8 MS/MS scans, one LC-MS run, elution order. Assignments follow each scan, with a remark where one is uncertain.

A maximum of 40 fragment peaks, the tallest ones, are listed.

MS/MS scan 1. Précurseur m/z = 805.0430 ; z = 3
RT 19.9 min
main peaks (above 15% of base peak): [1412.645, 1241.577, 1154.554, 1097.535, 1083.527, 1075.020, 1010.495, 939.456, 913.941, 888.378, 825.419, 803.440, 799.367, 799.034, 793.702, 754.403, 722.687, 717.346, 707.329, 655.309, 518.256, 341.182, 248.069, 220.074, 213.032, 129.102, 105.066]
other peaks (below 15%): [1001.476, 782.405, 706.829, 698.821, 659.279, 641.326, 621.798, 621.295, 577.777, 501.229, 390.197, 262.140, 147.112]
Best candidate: SC[Carbamidomethyl]PDKAQTIGNSGSANGIHQQDK, probability 99%
Chemical formula: C96H157N33O38S
Peak labels:
mz,ion
129.102,y1-H2O+
147.112,y1+
220.074,a2+
248.069,b2+
262.140,y2+
341.182,PDK internal
390.197,y3+
501.229,y4-NH3+
518.256,y4+
577.777,y11++
621.295,y12++
641.326,PDKAQT internal
655.309,y5+
659.279,b6+
706.829,y14++
722.687,y21+++
799.034,precursor-H2O+++
799.367,precursor-NH3+++
825.419,y7+
888.378,b8+
939.456,y8+
1001.476,b9+
1010.495,y9+
1075.020,y21-NH3++
1083.527,y21++
1097.535,y10+
1154.554,y11+
1241.577,y12+
1412.645,y14+

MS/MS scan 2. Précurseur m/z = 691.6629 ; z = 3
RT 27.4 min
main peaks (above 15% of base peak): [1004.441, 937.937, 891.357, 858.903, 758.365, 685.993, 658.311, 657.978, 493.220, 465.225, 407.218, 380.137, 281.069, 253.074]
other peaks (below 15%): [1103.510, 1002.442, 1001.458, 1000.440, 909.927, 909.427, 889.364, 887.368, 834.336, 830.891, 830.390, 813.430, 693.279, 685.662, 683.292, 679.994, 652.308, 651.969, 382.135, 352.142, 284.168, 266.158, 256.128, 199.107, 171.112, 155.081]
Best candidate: TPGTGGSPQGSFADGQPAERR, probability 90%
Chemical formula: C85H133N29O32
Peak labels:
mz,ion
171.112,a2+
199.107,b2+
256.128,b3+
407.218,y7++
657.978,y20+++
658.311,y20+++ iso1
685.662,precursor-H2O+++
685.993,precursor-H2O+++ iso1
758.365,y14++
813.430,y7+
830.390,y16++
830.891,y16++ iso1
858.903,y17++
909.427,y18++
909.927,y18++ iso1
937.937,y19++

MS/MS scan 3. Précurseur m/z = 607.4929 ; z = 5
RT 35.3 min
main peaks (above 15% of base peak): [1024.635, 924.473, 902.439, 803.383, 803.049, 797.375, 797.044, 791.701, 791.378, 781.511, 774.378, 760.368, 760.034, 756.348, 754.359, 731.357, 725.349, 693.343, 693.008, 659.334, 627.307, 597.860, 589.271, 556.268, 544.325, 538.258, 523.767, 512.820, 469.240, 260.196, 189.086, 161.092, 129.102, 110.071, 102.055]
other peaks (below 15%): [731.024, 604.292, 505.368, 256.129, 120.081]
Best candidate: KPENSAESNTEETKRTDLTQDDFHLK, probability 90%
Chemical formula: C126H201N37O50
Peak labels:
mz,ion
102.055,imm(E)
110.071,imm(H)
120.081,imm(F)
129.102,y1-H2O+
260.196,y2+
469.240,b4+
538.258,b5-H2O+
544.325,y4+
556.268,b5+
627.307,b6+
659.334,y16+++
693.008,y17+++
693.343,y17+++ iso1
731.024,y18+++
731.357,y18+++ iso1
756.348,b7+
760.034,y19+++
760.368,y19+++ iso1
774.378,y6+
803.049,y20+++
803.383,y20+++ iso1
902.439,y7+

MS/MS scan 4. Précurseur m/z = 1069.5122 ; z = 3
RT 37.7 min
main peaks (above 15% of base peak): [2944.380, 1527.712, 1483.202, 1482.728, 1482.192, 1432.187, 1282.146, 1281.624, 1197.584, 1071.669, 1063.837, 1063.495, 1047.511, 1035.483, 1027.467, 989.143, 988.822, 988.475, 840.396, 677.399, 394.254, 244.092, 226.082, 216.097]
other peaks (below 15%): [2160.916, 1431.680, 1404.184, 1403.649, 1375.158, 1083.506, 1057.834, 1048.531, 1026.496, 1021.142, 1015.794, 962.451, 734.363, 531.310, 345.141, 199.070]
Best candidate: NETGGGEGIEVLKNEPYEKDGEKGQYTHK, probability 60%
Peak labels:
mz,ion
216.097,a2+
226.082,b2-H2O+
244.092,b2+
345.141,b3+
840.396,y14++
988.475,y27+++
1047.511,y9+
1063.495,precursor-H2O+++
1063.837,precursor-NH3+++
1281.624,y22++
1431.680,y26++
1432.187,y26++ iso1
1482.192,y27++
1527.712,b15+

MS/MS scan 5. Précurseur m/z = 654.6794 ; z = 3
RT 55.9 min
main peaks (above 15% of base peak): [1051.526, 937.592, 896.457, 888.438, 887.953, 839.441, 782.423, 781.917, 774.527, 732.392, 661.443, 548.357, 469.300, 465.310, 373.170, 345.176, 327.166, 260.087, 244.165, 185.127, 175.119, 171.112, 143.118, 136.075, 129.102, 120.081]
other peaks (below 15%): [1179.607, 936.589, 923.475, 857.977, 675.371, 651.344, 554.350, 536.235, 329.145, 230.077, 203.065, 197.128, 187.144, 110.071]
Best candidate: AVNDVNGLKQC[Carbamidomethyl]LAEFKR, probability 99%
Chemical formula: C84H140N26O26S
Peak labels:
mz,ion
120.081,imm(F)
143.118,a2+
171.112,b2+
175.119,y1+
329.145,VND internal
675.371,y11++
732.392,y12++
781.917,y13++
782.423,y13++ iso1
839.441,y14++
887.953,y15-NH3++
896.457,y15++
923.475,y7+
1051.526,y8+

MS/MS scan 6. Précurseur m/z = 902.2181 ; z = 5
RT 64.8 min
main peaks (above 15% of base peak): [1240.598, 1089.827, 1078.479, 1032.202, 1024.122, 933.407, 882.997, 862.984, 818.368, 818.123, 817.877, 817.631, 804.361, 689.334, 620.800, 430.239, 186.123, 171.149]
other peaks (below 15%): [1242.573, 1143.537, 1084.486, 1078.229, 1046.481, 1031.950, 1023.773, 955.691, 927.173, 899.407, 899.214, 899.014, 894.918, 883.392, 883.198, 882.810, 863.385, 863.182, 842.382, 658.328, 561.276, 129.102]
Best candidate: VVGKDYLLC[Carbamidomethyl]DYNRDGDSYRSPWSNKYDPPLEDGAMPSAR, probability 60%
Peak labels:
mz,ion
171.149,a2+
186.123,GK internal
430.239,y4+
561.276,y5+
620.800,y12++
689.334,y7+
804.361,y8+
933.407,y9+
1046.481,y10+
1089.827,b27+++
1143.537,y11+
1240.598,y12+

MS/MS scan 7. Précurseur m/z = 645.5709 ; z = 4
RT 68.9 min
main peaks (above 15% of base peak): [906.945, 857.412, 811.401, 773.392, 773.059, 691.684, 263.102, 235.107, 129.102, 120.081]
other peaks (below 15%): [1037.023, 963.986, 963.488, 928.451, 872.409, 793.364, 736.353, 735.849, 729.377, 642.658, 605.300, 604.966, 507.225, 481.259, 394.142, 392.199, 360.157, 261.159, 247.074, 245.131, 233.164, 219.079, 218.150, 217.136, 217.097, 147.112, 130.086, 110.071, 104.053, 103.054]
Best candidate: FDMIFIVKDEHNEERDVMLAK, probability 99%
Chemical formula: C114H179N29O35S2
Peak labels:
mz,ion
104.053,imm(M)
110.071,imm(H)
120.081,imm(F)
129.102,y1-H2O+
130.086,y1-NH3+
147.112,y1+
217.136,MI-CO internal
218.150,y2+
219.079,DM-CO internal
233.164,IF-CO internal
235.107,a2+
245.131,MI internal
247.074,DM internal
261.159,IF internal
263.102,b2+
360.157,DMI internal
392.199,MIF internal
394.142,b3+
481.259,y8++
507.225,b4+
604.966,y15+++
605.300,y15+++ iso1
642.658,y16+++
691.684,y17+++
729.377,y18+++
735.849,y12++
736.353,b12-H2O++
773.059,y19+++
773.392,y19+++ iso1
793.364,y13++
811.401,y20+++
857.412,y14++
906.945,y15++
963.488,y16++
963.986,y16++ iso1
1037.023,y17++

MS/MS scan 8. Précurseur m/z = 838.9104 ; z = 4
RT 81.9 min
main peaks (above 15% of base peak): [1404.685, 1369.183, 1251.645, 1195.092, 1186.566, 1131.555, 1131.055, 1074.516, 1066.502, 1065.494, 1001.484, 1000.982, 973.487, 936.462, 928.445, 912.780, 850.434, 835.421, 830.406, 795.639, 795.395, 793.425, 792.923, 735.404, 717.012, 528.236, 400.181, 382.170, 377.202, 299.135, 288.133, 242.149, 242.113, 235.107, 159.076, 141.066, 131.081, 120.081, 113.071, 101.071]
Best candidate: GTTGTQASFLQLFEGDDHKVEQLDKMVTEK, probability 90%
Chemical formula: C145H230N38O51S
Peak labels:
mz,ion
101.071,imm(Q)
120.081,imm(F)
131.081,a2+
141.066,b2-H2O+
159.076,b2+
235.107,SF internal
242.113,b3-H2O+
242.149,LQ internal
299.135,b4-H2O+
377.202,y3+
400.181,b5-H2O+
528.236,b6-H2O+
735.404,y6+
792.923,y13++
793.425,y13++ iso1
850.434,y7+
912.780,y23+++
936.462,y16++
1000.982,y17++
1001.484,y17++ iso1
1074.516,y18++
1131.055,y19++
1131.555,y19++ iso1
1186.566,b22-H2O++
1195.092,y20++
1251.645,y21++

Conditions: Sampled organism(s): Homo sapiens. Experimental condition: extract: whole proteome; method: triplex SILAC (light/medium/heavy), basic reversed-phase fractionation, Q Exactive; silac mix: light lenalidomide 1 uM, medium lenalidomide 10 uM, heavy DMSO; fraction: 12. Digest: trypsin. The experiment used HCD for fragmentation.